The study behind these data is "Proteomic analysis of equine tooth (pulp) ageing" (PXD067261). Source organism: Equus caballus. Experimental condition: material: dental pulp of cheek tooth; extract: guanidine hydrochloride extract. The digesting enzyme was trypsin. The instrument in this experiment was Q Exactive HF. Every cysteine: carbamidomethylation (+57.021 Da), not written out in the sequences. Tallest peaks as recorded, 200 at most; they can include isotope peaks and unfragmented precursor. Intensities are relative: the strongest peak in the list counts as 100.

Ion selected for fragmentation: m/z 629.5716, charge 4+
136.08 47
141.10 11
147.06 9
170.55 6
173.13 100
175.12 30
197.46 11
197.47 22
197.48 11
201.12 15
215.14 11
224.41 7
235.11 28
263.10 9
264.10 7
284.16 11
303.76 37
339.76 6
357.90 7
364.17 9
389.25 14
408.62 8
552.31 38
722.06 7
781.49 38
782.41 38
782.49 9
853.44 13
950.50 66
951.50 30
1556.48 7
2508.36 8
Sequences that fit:
  TVSGNTVEYALTSLEPATEYTLR (prob. 90%)
Calculated mass: 2514.2490 Da; Mass error: +3.3 ppm; Intensity explained: 64%; Cleavages seen: 7 of 22; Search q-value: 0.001; From protein: Tenascin (TNC, A0A3Q2HD92); Position in protein: 2027-2049; Organism: Equus caballus; Stretches of unproven order: T1-V2, S3-E15, T18-E19, T21-L22
Fragment ions:
136.08  imm. Y
173.13  a2
175.12  y1
201.12  b2
215.14  int(LT)
235.11  int(YA)
389.25  y3
552.31  y4
782.41  y6
853.44  y7
950.50  y8
951.50  y8 M+1